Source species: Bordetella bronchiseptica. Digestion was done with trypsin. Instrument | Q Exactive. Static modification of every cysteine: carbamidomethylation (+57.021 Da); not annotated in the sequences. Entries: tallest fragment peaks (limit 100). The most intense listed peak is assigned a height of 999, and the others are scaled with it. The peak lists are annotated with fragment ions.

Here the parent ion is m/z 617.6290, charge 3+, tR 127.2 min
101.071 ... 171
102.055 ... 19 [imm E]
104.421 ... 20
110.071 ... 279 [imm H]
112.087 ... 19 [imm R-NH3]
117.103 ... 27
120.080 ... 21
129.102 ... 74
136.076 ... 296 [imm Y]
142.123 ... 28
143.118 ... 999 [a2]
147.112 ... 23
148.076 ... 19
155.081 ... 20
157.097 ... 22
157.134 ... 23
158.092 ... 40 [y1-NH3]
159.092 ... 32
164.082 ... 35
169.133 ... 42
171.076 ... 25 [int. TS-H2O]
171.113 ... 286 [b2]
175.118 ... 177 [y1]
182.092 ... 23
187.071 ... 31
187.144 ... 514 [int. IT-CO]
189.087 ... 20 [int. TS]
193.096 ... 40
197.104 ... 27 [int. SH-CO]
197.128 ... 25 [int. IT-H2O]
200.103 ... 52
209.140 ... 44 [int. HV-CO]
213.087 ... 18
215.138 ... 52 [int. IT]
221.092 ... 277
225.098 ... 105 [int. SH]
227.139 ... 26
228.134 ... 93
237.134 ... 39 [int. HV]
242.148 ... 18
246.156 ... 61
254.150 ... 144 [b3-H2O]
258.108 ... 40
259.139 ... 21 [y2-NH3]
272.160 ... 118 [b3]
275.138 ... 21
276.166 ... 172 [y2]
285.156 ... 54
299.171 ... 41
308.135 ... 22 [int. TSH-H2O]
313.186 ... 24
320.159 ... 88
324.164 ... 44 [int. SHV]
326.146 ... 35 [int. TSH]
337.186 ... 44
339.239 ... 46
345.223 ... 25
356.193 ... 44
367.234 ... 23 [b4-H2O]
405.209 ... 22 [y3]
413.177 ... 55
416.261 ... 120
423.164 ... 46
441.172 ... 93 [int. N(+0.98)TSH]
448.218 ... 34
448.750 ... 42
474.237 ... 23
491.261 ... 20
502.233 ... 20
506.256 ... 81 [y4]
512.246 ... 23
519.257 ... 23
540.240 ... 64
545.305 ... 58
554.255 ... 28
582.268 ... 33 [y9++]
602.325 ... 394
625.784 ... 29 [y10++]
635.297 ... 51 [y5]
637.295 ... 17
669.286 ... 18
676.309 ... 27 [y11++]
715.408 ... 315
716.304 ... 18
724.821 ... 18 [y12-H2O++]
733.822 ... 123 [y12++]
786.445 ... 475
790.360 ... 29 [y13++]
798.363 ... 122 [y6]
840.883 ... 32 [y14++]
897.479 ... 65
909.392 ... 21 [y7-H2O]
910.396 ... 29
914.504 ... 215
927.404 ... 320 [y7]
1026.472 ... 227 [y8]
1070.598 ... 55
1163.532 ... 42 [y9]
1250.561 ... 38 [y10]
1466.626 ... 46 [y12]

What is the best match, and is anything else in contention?
GITIN(+0.98)TSHVEYETETR
Match probability: 0.99
Alternative assignments: -

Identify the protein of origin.
Elongation factor Tu (tuf1, Q79G84), residues 60 to 75.